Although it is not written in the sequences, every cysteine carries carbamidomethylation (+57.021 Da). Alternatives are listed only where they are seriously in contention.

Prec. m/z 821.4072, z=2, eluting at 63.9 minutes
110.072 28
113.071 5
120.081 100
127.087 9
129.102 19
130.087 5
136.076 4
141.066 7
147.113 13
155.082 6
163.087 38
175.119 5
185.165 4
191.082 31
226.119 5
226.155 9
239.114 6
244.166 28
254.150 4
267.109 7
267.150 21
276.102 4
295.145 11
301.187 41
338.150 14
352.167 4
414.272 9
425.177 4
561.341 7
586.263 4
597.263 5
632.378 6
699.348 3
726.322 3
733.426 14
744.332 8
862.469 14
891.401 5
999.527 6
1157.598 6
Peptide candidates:
#1 [Carbamyl]-FFFGTHETAFLGPK (99%)
Modifications: carbamylation on the N-terminus
Molecular formula: C80H108N18O20
Precursor mass error: +0.7 ppm
Backbone bonds with an ion: 12 of 13
Neutral mass: 1640.800 Da
Explained peaks:
110.072 immonium H
120.081 immonium F
127.087 internal-GP-CO
129.102 y1-H2O
130.087 y1-NH3
147.113 y1
155.082 internal-GP
163.087 a1
191.082 b1
226.155 y2-H2O
239.114 internal-TH
244.166 y2
267.109 internal-HE
267.150 internal-FF-CO
295.145 internal-FF
301.187 y3
338.150 b2
352.167 internal-FFG
414.272 y4
425.177 internal-GTHE
561.341 y5
632.378 y6
733.426 y7
862.469 y8
999.527 y9
1157.598 y11

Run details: Taxon: Homo sapiens. Sample conditions: clinical group: histologically normal; time: adult; material: monocytes; extract: basic reversed-phase peptide fractionation; method: basic reversed-phase fractionation, LTQ Orbitrap Velos; fraction: 03. Fragmentation = HCD.